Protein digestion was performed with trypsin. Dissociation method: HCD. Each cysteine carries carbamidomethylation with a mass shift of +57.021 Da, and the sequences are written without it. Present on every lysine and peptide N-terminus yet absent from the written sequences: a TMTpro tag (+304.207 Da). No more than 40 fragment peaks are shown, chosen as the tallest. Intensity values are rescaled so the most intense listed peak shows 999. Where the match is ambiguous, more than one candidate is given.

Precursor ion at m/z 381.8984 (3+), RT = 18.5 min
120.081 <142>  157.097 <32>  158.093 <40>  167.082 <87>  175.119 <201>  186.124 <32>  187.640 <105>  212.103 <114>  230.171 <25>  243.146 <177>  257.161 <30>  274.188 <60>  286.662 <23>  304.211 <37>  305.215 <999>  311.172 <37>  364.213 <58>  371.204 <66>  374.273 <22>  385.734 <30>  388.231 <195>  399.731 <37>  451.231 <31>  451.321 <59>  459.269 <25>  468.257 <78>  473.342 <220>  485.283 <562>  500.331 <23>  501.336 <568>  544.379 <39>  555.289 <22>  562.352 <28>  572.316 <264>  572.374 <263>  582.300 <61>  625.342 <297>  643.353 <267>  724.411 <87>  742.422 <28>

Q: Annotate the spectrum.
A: 175.12 -> y1+, 274.19 -> y2+, 388.23 -> y3+, 485.28 -> y4+, 243.15 -> y4++, 572.32 -> y5+, 286.66 -> y5++, 643.35 -> y6+, 742.42 -> y7+, 501.34 -> b2+, 572.37 -> b3+, 158.09 -> y1-NH3+, 257.16 -> y2-NH3+, 371.20 -> y3-NH3+, 468.26 -> y4-NH3+, 555.29 -> y5-NH3+, 625.34 -> y6-H2O+, 724.41 -> y7-H2O+, 374.27 -> a1+, 473.34 -> a2+, 544.38 -> a3+, 212.10 -> int PN, 311.17 -> int PNV, 305.22 -> cleaved tag

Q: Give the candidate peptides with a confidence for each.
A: PVASPNVR [99%]

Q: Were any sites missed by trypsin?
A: No site was missed.

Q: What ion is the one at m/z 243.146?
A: The peak at m/z 243.146 is the ion y4++, which here means the last 4 residues (PNVR), charge 2+.